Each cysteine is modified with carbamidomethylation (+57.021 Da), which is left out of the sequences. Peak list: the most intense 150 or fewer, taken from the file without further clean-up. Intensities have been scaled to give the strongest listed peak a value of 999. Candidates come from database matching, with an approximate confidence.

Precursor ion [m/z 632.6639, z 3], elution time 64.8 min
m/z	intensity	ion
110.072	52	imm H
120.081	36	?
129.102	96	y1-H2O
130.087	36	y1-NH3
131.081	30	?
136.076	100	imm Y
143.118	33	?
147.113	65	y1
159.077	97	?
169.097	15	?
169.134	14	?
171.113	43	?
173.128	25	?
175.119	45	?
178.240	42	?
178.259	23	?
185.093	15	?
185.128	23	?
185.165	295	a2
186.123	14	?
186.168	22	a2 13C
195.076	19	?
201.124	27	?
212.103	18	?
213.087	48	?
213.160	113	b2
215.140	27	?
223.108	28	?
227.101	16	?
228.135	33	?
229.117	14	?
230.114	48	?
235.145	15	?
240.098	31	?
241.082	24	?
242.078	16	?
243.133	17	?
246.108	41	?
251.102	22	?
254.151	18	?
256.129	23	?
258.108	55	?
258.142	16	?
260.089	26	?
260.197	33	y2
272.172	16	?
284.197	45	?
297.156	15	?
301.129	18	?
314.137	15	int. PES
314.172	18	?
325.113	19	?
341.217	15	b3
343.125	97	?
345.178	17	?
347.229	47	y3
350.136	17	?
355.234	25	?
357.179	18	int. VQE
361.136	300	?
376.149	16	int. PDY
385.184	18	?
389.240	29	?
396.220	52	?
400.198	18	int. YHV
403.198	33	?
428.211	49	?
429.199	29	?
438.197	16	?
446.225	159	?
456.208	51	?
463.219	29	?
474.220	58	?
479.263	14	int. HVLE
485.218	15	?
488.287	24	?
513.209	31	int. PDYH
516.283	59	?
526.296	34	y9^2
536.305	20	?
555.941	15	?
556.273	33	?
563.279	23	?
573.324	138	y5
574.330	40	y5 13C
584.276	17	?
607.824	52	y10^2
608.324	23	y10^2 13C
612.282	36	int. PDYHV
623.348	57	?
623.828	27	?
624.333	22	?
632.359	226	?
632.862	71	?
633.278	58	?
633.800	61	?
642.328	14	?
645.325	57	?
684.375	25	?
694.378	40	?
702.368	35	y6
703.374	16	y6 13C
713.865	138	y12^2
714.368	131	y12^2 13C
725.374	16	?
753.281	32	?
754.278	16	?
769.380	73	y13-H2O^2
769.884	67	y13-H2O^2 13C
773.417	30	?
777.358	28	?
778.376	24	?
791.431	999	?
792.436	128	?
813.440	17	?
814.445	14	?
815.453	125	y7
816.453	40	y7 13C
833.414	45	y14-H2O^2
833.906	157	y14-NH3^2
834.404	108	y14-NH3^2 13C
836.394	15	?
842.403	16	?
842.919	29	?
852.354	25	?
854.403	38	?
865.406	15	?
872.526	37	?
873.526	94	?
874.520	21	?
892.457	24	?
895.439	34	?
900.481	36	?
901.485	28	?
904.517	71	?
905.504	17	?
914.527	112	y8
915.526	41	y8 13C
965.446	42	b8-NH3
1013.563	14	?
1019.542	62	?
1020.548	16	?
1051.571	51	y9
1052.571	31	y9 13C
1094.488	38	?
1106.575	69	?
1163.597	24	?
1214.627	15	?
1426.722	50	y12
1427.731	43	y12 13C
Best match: LVQEPDYHVLEPESLK, high
Modifications: none
Molecular formula: C86H134N20O28
Cleavages seen: 12 of 15
Neutral mass: 1894.970 Da
Specificity: one end was not made by the enzyme
Residues the ladder does not order: L1-V2, P5-D6, P12-E13

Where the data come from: The analysed material came from Moorella thermoacetica ATCC 39073. Recorded for this sample: strain: ATCC 39073. Proteins were cut into peptides with trypsin. Instrument and fragmentation method: Orbitrap Fusion Lumos, HCD.